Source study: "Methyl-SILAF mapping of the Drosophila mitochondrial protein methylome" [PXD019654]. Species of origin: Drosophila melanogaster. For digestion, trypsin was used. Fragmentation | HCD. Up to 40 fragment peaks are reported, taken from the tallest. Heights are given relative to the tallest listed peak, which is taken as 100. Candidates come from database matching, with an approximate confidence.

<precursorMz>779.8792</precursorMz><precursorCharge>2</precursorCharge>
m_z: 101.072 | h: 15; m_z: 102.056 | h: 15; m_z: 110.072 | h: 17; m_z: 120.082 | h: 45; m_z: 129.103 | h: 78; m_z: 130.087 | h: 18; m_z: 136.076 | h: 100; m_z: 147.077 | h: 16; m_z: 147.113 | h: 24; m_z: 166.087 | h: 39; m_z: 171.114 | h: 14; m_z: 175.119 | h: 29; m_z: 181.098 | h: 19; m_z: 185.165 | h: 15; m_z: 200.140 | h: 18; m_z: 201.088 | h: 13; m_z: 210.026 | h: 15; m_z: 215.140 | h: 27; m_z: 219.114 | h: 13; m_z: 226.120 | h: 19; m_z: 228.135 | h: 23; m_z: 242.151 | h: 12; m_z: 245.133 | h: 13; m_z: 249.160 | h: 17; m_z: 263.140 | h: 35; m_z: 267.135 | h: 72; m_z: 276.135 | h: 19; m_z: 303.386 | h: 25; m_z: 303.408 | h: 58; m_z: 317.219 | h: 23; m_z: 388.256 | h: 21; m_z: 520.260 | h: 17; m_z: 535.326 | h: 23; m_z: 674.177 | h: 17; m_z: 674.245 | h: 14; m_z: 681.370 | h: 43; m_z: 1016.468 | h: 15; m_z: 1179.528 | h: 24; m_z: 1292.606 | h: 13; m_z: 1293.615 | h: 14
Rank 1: GKSSEAAQQEYITF
Confidence: leaning, 75%
Peak assignments:
101.072  immonium Q
102.056  immonium E
120.082  immonium F
136.076  immonium Y
166.087  y1+
267.135  y2+
1016.468  b10+
1179.528  b11+
1292.606  b12+
1293.615  b12+ isotope